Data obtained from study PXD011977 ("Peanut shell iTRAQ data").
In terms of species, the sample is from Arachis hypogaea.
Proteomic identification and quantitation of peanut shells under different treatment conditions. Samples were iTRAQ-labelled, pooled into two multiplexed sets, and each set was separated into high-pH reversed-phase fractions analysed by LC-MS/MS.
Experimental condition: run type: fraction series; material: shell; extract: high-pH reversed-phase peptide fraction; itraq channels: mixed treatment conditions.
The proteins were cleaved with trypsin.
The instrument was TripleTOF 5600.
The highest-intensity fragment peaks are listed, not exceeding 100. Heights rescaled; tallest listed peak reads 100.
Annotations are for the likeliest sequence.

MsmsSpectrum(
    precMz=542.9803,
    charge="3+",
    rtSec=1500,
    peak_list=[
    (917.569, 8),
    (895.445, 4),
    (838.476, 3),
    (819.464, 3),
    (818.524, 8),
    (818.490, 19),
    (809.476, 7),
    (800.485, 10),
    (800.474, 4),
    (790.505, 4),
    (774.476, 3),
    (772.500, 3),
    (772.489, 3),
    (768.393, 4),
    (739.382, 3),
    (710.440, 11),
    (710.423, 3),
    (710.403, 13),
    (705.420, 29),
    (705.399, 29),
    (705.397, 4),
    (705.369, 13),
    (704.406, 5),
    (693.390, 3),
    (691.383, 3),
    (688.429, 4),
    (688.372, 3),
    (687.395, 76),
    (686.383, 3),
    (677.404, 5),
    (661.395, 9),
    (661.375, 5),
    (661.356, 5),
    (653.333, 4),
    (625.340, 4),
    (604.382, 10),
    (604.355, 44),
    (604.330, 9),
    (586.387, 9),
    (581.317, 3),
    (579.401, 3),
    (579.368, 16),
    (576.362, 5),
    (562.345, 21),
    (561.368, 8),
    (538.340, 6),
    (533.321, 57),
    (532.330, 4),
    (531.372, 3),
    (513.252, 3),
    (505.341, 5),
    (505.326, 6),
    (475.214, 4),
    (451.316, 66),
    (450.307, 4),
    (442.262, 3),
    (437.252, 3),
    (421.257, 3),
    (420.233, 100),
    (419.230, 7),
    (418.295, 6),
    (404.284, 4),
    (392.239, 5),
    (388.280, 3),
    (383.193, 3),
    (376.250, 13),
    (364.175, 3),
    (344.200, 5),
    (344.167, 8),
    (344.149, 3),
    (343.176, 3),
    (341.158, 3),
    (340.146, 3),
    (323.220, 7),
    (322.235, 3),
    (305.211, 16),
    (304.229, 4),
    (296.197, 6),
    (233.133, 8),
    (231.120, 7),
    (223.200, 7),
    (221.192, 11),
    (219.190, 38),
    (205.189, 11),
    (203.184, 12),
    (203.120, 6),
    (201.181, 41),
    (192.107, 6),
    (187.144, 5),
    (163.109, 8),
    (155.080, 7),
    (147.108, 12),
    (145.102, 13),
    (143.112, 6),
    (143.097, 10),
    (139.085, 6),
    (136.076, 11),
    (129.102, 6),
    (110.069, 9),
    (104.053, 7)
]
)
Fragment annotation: 104.053 -> imm(M) | 305.211 -> cleaved tag | 344.200 -> int IVM | 392.239 -> a1 | 420.233 -> b1 | 451.316 -> y1 | 505.326 -> a2 | 533.321 -> b2 | 562.345 -> y2-NH3 | 576.362 -> a3 | 579.368 -> y2 | 604.355 -> b3 | 604.382 -> y8(2+) | 687.395 -> b4-H2O | 693.390 -> y3-NH3 | 705.399 -> b4 | 710.423 -> y3 | 800.485 -> b5-H2O | 809.476 -> y4 | 818.490 -> b5 | 917.569 -> b6
Proposed peptide: [+304.2054]-DIATIVMQK[+304.2054]
Certainty: secure
Formula: C58[13C]14H127N17[15N]2O20S | Calculated mass: 1625.9636 Da | Explained intensity: 48% | Bonds covered: 8 of 8